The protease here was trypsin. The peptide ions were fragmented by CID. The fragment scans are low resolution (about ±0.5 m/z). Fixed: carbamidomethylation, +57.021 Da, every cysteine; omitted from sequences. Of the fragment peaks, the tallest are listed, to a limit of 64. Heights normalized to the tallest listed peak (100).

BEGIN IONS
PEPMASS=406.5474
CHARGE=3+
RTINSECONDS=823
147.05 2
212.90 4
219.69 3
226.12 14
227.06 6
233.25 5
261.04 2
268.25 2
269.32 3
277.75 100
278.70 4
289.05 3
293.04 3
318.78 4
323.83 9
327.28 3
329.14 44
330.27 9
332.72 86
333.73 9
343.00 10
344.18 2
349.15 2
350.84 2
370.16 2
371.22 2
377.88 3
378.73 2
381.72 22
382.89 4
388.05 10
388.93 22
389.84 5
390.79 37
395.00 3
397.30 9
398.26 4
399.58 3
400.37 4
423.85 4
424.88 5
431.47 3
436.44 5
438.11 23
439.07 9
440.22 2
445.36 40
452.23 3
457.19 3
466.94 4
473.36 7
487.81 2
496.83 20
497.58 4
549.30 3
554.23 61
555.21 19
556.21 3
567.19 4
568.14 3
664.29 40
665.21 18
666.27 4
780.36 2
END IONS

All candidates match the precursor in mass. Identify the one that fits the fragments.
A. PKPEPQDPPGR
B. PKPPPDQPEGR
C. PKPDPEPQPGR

C. A count of matched b and y ions gives 7 for A, 4 for B and 14 for C.

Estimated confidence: 99%
Peak identities: {"329.14": "y3 +PGR", "457.19": "y4 +Q", "554.23": "y5 +P", "277.75": "y5^2", "780.36": "y7 +PE", "390.79": "y7^2", "496.83": "y9^2 +PD", "226.12": "b2 +PK", "438.11": "b4 +PD", "268.25": "b5^2 +P", "664.29": "b6 +E", "332.72": "b6^2", "445.36": "b8^2 +PQ", "323.83": "b6-18^2", "439.07": "b4+i", "555.21": "y5+i", "665.21": "b6+i"}